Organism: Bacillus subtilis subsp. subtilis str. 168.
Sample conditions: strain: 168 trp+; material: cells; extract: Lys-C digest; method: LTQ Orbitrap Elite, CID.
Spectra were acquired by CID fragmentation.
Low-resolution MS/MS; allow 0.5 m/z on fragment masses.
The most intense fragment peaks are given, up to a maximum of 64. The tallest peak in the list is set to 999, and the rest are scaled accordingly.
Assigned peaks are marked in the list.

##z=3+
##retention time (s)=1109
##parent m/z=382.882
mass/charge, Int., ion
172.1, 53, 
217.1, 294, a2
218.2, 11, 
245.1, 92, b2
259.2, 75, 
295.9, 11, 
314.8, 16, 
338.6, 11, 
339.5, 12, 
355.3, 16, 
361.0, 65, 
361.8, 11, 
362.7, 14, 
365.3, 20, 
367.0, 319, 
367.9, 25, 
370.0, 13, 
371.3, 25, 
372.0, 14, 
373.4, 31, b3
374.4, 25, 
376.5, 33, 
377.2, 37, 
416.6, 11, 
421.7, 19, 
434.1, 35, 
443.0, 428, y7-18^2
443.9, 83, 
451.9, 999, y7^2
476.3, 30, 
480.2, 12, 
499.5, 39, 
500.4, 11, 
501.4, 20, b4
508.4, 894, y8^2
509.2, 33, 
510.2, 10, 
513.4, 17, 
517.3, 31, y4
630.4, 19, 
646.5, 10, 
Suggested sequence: MIQQETRLK [99%]
Modifications: none
Elemental formula: C48H87N15O15S
Backbone bonds with an ion: 5 of 8
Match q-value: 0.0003
Protein: Large ribosomal subunit protein uL14 (rplN, P12875)
Location: 1-9
Taxon: Bacillus subtilis
Observed mass: 1145.624 Da